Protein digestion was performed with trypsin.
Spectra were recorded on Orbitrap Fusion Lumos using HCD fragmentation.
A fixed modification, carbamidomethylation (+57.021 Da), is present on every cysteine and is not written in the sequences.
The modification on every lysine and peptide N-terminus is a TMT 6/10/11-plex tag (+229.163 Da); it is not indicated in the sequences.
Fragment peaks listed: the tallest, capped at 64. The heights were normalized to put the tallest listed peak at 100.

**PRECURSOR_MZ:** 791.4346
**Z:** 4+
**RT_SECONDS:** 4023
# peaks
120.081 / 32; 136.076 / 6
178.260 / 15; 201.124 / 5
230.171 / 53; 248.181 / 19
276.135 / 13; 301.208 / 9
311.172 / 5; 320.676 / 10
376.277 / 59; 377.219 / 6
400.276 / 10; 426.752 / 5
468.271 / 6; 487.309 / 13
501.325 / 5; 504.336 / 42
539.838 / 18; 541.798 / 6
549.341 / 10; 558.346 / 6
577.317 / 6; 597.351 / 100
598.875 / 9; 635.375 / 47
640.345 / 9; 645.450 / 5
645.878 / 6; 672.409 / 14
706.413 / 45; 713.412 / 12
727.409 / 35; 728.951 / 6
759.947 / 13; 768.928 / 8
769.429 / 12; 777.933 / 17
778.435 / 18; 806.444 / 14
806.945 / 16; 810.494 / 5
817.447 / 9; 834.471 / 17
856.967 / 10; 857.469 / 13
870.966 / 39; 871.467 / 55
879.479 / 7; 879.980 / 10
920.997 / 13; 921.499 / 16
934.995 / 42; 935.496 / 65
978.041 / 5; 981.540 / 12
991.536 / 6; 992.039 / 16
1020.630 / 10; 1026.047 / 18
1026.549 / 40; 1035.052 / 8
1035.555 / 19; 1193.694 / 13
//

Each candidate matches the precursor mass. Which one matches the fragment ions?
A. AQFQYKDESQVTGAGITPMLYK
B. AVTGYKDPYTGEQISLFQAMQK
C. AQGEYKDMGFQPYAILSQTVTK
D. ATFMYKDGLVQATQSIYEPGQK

B

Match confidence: very high, 99%
Matched peaks: y1 (376.277), y2 (504.336), y3 (635.375), y4 (706.413), y5 (834.471), y6 (981.540), b1 (301.208), b2 (400.276), b3 (501.325), b4 (558.346), b6(2+) (539.838), b7 (1193.694), b7(2+) (597.351), b8(2+) (645.878), b9(2+) (727.409), b10(2+) (777.933), b11(2+) (806.444), b12(2+) (870.966), b13(2+) (934.995), b14(2+) (991.536), b15(2+) (1035.052), y2-NH3 (487.309), y5-NH3 (817.447), b10-H2O(2+) (768.928), b15-H2O(2+) (1026.047), b15-NH3(2+) (1026.549), int VT (201.124), int FQ (276.135), imm F (120.081), imm Y (136.076), tag ion (230.171), b10-H2O(2+) isotope (769.429), b10(2+) isotope (778.435), b11(2+) isotope (806.945), b12(2+) isotope (871.467), b13(2+) isotope (935.496), b15(2+) isotope (1035.555)